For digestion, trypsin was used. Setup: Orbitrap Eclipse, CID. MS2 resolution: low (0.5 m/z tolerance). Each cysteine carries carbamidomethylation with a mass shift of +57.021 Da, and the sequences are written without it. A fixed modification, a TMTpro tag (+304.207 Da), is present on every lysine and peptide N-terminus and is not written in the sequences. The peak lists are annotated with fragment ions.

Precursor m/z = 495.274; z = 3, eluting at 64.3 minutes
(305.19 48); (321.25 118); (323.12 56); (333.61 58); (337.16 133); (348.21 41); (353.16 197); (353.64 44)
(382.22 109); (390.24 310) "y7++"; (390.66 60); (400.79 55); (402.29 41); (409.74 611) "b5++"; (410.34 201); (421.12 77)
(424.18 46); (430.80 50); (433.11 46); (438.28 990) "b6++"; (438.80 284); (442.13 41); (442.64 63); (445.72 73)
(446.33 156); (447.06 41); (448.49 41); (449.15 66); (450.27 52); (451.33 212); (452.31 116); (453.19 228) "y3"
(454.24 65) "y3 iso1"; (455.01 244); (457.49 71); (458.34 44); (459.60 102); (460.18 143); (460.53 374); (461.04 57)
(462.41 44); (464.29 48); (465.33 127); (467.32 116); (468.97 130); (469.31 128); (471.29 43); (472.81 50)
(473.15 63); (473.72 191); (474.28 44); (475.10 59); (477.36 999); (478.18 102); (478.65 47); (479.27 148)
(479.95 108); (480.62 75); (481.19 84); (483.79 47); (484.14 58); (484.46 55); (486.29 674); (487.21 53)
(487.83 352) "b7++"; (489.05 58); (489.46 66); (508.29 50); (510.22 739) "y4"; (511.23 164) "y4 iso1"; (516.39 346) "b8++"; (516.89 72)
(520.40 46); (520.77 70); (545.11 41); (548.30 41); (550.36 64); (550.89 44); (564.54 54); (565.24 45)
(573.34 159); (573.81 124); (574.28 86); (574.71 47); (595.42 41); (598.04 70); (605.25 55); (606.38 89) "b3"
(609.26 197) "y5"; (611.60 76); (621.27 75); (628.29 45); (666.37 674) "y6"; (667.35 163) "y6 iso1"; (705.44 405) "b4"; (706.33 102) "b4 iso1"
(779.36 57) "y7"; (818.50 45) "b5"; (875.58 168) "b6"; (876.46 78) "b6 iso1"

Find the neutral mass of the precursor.
1482.800 Da, found by subtracting 1.00728 from the m/z and multiplying the difference by 3.

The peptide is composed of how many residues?
The peptide is 11 residues long.

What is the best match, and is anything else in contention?
TEAVLGVGYDR (99%)

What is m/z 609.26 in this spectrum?
You are looking at y5 at m/z 609.26, which corresponds to the last 5 residues (VGYDR), charge 1+.